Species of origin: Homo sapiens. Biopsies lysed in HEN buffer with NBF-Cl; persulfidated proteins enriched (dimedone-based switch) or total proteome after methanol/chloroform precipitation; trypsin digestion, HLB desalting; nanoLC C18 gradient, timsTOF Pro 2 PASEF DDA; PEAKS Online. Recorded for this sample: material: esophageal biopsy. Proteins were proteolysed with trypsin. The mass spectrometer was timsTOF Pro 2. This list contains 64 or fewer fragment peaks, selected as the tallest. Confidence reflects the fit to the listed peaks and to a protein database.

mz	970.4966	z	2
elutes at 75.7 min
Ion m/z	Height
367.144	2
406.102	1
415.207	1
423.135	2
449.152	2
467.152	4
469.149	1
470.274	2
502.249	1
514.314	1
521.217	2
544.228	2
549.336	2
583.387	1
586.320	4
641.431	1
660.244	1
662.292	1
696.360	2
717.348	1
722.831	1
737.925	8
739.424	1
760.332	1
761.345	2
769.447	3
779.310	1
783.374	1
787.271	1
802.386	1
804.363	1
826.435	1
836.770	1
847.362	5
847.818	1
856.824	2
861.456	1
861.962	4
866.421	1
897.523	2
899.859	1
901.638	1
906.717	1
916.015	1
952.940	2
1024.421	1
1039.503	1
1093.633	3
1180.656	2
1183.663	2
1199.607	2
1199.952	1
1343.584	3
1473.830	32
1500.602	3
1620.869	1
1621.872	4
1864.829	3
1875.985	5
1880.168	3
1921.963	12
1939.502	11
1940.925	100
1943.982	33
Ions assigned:
y15: 1473.830
b8: 847.362
b4: 467.152
y7: 769.447
y11: 1093.633
y12: 1180.656
b4-H2O: 449.152
y9: 897.523
y5: 583.387
y16: 1620.869
b7: 760.332
y17^2: 861.456
Best match: AM[+15.9949]TM[+15.9949]PPVSPVGAEGPVVLR - 90%
PTMs: oxidation on M2 and oxidation on M4
Error: -6.2 ppm
Backbone bonds with an ion: 8 of 18
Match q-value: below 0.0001
From protein: Spectrin beta chain, non-erythrocytic 2 (SPTBN2, O15020)
Protein's organism: Homo sapiens
Observed mass: 1938.979 Da
Order not shown by the fragments: A1-M2, P5-V7, P9-V10, G11-A12, E13-G14, P15-R19